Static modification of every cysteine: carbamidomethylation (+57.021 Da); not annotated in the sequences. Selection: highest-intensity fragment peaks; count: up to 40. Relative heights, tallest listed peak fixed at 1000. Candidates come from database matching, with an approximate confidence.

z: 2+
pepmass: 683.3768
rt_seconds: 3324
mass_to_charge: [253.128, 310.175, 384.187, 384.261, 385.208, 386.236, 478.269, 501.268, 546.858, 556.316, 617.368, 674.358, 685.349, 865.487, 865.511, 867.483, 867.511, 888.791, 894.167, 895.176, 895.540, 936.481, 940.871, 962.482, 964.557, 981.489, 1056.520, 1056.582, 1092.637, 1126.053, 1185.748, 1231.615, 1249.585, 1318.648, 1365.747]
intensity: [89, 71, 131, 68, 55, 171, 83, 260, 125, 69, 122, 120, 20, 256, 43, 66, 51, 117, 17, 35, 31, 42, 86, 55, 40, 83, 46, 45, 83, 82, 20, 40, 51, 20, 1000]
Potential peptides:
* DGTKVPMIITYK (confidence 90%)
PTMs: none; Chemical formula: C62H104N14O18S; Calculated monoisotopic mass: 1364.7374 Da; Precursor mass error: +1.2 ppm; Intensity explained: 53%; Bond coverage: 4 of 11; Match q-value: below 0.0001; Protein's organism: Flavobacterium johnsoniae; Precursor neutral mass: 1364.739 Da; Order not shown by the fragments: D1-K4, P6-I9, Y11-K12
What each peak is: 310.18 [y2]; 384.19 [b4-H2O]; 478.27 [b9²⁺]; 501.27 [b5]; 556.32 [internal PMIIT]; 865.49 [y7]; 964.56 [y8]; 1056.58 [b10]; 1365.75 [prec]

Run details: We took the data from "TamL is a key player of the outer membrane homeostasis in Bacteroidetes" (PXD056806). The material is from Flavobacterium johnsoniae. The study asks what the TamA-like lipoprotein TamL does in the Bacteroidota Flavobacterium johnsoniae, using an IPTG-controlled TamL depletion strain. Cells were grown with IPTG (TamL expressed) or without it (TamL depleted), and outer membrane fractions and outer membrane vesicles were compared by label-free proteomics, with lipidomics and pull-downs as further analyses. Conditions of this sample: medium: CYE medium. Digestion: trypsin. Instrument | timsTOF Pro.